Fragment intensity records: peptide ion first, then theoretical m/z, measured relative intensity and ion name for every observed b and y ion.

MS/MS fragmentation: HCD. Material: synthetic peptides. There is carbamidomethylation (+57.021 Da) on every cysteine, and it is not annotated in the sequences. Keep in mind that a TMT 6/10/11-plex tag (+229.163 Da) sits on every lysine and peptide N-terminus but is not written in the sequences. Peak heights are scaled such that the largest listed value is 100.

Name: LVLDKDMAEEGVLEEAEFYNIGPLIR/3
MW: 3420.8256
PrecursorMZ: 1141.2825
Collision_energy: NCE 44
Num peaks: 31
175.119 50 y1+
288.203 6 y2+
343.254 100 b1+
442.323 55 b2+
498.340 18 y4+
514.349 4 b5++
555.361 19 y5+
571.863 65 b6++
637.383 19 b7++
668.445 15 y6+
670.434 58 b4+
672.902 15 b8++
737.423 18 b9++
782.488 14 y7+
801.944 16 b10++
830.455 46 b11++
879.989 13 b12++
936.531 2 b13++
945.552 14 y8+
1001.053 4 b14++
1065.574 3 b15++
1092.620 19 y9+
1142.719 12 b6+
1221.663 9 y10+
1292.700 16 y11+
1421.742 9 y12+
1473.839 2 b9+
1550.785 7 y13+
1659.903 3 b11+
1663.869 6 y14+
1819.959 3 y16+

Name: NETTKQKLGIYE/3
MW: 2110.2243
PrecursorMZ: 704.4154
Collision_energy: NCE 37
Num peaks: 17
148.060 29 y1+
311.124 48 y2+
344.213 57 b1+
473.256 76 b2+
516.808 29 b5++
574.303 43 b3+
580.837 33 b6++
675.351 24 b4+
718.948 24 y8++
769.471 24 y9++
816.008 29 b8++
819.995 38 y10++
844.519 100 b9++
884.516 24 y11++
901.061 33 b10++
951.571 48 y6+
1079.630 29 y7+

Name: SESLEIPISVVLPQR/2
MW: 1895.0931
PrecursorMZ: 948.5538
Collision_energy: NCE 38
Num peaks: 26
175.119 15 y1+
303.178 1 y2+
317.202 15 b1+
400.230 27 y3+
446.245 25 b2+
513.314 10 y4+
533.277 26 b3+
612.383 7 y5+
646.361 23 b4+
711.451 4 y6+
775.404 100 b5+
798.483 8 y7+
888.488 73 b6+
911.567 3 y8+
985.540 2 b7+
1008.620 72 y9+
1098.624 5 b8+
1121.704 24 y10+
1185.656 3 b9+
1250.747 14 y11+
1284.725 3 b10+
1363.831 8 y12+
1383.793 4 b11+
1450.863 12 y13+
1496.877 3 b12+
1579.905 4 y14+

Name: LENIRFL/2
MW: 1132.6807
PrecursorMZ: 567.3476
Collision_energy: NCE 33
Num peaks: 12
132.102 8 y1+
279.170 30 y2+
343.254 24 b1+
428.266 100 b5++
435.271 6 y3+
472.297 27 b2+
501.800 16 b6++
548.355 5 y4+
586.340 55 b3+
662.398 17 y5+
699.424 25 b4+
791.441 21 y6+

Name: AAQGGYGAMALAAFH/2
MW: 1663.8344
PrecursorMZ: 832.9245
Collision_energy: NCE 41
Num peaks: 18
156.077 100 y1+
301.207 15 b1+
303.145 20 y2+
372.244 15 b2+
374.182 5 y3+
445.219 3 y4+
500.303 13 b3+
557.324 8 b4+
614.346 23 b5+
777.409 11 b6+
834.431 28 b7+
888.440 1 y9+
905.468 50 b8+
1036.508 18 b9+
1107.545 17 b10+
1108.524 6 y11+
1220.630 6 b11+
1291.667 3 b12+

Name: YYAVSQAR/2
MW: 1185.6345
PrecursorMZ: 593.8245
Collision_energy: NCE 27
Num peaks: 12
175.119 100 y1+
393.234 64 b1+
461.247 19 y4+
556.297 23 b2+
560.315 19 y5+
627.334 43 b3+
631.352 30 y6+
726.402 58 b4+
794.416 60 y7+
813.434 18 b5+
941.493 24 b6+
1012.530 37 b7+

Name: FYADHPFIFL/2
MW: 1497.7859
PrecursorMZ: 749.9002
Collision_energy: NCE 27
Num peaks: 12
279.170 2 y2+
392.254 1 y3+
432.216 13 b5++
480.742 6 b6++
554.277 60 b7++
610.819 100 b8++
636.376 14 y5+
684.353 44 b9++
726.366 10 b4+
773.434 1 y6+
863.425 27 b5+
1107.546 1 b7+

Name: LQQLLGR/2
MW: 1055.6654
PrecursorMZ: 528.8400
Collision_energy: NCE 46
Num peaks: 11
175.119 87 y1+
232.140 21 y2+
343.254 60 b1+
345.224 17 y3+
458.309 13 y4+
471.313 94 b2+
586.367 9 y5+
599.371 100 b3+
712.456 23 b4+
714.426 16 y6+
825.540 3 b5+

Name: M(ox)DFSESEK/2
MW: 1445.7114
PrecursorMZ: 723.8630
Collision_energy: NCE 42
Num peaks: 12
376.276 100 y1+
377.206 9 b1+
492.233 11 b2+
505.318 32 y2+
592.350 59 y3+
639.301 2 b3+
721.393 28 y4+
726.333 2 b4+
808.425 28 y5+
855.376 2 b5+
955.493 32 y6+
1070.520 20 y7+

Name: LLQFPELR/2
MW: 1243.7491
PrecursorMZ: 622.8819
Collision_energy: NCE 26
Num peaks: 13
175.119 16 y1+
288.203 100 y2+
343.254 16 b1+
456.338 10 b2+
514.298 7 y4+
584.397 12 b3+
661.367 6 y5+
731.465 20 b4+
789.425 10 y6+
828.518 2 b5+
902.509 23 y7+
957.561 95 b6+
1070.645 14 b7+

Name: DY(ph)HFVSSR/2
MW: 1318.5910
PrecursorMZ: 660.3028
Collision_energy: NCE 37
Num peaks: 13
175.119 100 y1+
262.151 23 y2+
345.197 39 b1+
349.183 26 y3+
436.681 34 b4++
448.251 14 y4+
588.227 12 b2+
595.320 16 y5+
725.286 32 b3+
732.379 12 y6+
872.354 23 b4+
971.423 10 b5+
975.408 23 y7+

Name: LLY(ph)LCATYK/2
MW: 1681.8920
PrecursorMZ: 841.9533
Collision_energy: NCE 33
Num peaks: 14
343.254 94 b1+
376.276 100 y1+
456.338 62 b2+
539.339 34 y2+
640.387 28 y3+
699.368 33 b3+
711.424 30 y4+
812.452 28 b4+
871.455 50 y5+
972.483 10 b5+
984.539 31 y6+
1043.520 21 b6+
1227.568 28 y7+
1340.652 37 y8+

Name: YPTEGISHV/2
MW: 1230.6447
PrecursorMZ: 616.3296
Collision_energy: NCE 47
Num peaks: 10
255.145 43 y2+
342.177 12 y3+
393.234 100 b1+
490.286 6 b2+
512.283 3 y5+
591.334 15 b3+
720.377 28 b4+
777.398 52 b5+
890.482 7 b6+
977.514 2 b7+

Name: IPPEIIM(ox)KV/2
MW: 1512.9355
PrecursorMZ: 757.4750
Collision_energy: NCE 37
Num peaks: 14
343.254 100 b1+
440.307 5 b2+
475.344 11 y2+
537.825 7 y7++
586.352 29 y8++
622.380 6 y3+
666.402 3 b4+
735.464 5 y4+
779.486 2 b5+
848.548 3 y5+
892.570 2 b6+
977.590 1 y6+
1074.643 4 y7+
1171.696 17 y8+